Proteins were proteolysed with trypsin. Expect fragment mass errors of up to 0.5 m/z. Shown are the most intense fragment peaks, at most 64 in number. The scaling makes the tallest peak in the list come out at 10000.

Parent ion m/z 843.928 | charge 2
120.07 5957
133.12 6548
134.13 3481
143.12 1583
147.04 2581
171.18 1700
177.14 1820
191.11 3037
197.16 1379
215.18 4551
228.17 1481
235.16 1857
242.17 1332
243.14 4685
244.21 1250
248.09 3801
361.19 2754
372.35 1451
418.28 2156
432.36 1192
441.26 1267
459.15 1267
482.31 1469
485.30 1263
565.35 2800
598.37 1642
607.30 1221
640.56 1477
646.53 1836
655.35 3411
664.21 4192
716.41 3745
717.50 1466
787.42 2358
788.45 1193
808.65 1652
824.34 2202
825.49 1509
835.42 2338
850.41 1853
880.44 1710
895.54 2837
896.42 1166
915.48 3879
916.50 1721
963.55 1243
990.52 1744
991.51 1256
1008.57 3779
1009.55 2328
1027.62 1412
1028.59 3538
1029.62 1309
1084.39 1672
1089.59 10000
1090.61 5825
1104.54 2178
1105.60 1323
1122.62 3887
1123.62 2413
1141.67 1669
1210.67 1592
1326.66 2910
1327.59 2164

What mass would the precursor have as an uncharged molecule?
Applying (m/z − 1.00728) × 2 yields 1685.841 Da.

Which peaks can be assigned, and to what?
191.11: y2 +GD, 248.09: y3 +G, 361.19: y4 +I, 418.28: y5 +G, 565.35: y6 +F, 1210.67: y12, 243.14: b2 +EL, 824.34: b7, 895.54: b8 +A, 1008.57: b9 +L, 1122.62: b10 +N, 1326.66: b12 +FG, 459.15: b4-H2O, 990.52: b9-H2O, 1104.54: b10-H2O, 215.18: a2, 120.07: imm(F), 825.49: b7 M+1, 896.42: b8 M+1, 991.51: b9-H2O M+1, 1009.55: b9 M+1, 1123.62: b10 M+1, 1327.59: b12 M+1

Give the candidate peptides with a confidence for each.
ELFSPLHALNFGIGGD
Match probability: 0.99

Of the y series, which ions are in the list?
y2, y3, y4, y5, y6 and y12.

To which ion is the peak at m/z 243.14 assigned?
The identity of the m/z 243.14 peak is b2: the first 2 residues (EL), charge 1+.

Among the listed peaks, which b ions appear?
b2, b7, b8, b9, b10 and b12.